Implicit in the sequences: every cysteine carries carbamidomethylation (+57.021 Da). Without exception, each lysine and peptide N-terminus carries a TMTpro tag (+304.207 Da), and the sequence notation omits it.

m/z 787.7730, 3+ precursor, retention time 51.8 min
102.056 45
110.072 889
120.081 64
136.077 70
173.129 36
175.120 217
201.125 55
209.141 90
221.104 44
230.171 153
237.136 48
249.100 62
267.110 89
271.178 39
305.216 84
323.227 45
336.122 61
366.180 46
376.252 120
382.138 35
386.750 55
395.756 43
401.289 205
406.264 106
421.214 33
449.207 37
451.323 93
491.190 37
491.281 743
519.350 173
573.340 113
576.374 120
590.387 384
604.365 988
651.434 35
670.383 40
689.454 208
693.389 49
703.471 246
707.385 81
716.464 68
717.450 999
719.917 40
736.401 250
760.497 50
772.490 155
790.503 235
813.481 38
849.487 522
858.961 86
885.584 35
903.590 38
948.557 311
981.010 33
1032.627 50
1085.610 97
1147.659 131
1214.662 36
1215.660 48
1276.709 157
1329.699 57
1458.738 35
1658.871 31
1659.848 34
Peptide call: TLALSLEDEHVLYGDIIR
Est. probability: 0.99
PTMs: only the fixed ones
Molecular formula: C100[13C]7H174N24[15N]2O33
Calculated monoisotopic mass: 2360.2912 Da
Precursor error: +2.5 ppm
Source protein: UDP-GalNAc:beta-1,3-N-acetylgalactosaminyltransferase 1 (B3galnt1, Q920V1)
Position in protein: 128-145
Measured neutral mass: 2360.297 Da
Order not fixed by the main ion series: G14-D15
Assignments:
102.056 45 immonium E
110.072 889 immonium H
120.081 64 n/a
136.077 70 immonium Y
173.129 36 int LS-CO
175.120 217 y1
201.125 55 int LS
209.141 90 int HV-CO
221.104 44 n/a
230.171 153 n/a
237.136 48 int HV
249.100 62 int EH-H2O
267.110 89 int EH
271.178 39 y2-NH3
305.216 84 tag ion
323.227 45 n/a
336.122 61 int YGD
366.180 46 int EHV
376.252 120 n/a
382.138 35 int DEH
386.750 55 n/a
395.756 43 n/a
401.289 205 y3
406.264 106 b1
421.214 33 n/a
449.207 37 int LYGD
451.323 93 n/a
491.190 37 n/a
491.281 743 n/a
519.350 173 b2
573.340 113 y5
576.374 120 n/a
590.387 384 b3
604.365 988 n/a
651.434 35 n/a
670.383 40 n/a
689.454 208 n/a
693.389 49 n/a
703.471 246 b4
707.385 81 b10 2+
716.464 68 n/a
717.450 999 n/a
719.917 40 n/a
736.401 250 y6
760.497 50 n/a
772.490 155 b5-H2O
790.503 235 b5
813.481 38 n/a
849.487 522 y7
858.961 86 n/a
885.584 35 b6-H2O
903.590 38 b6
948.557 311 y8
981.010 33 b15 2+
1032.627 50 b7
1085.610 97 y9
1147.659 131 b8
1214.662 36 y10
1215.660 48 y10 iso1
1276.709 157 b9
1329.699 57 y11
1458.738 35 y12
1658.871 31 n/a
1659.848 34 n/a

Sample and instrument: Sample: Mus musculus. Sample conditions: material: medial prefrontal cortex. Enzyme used for proteolysis: trypsin. The instrument was Orbitrap Fusion Lumos.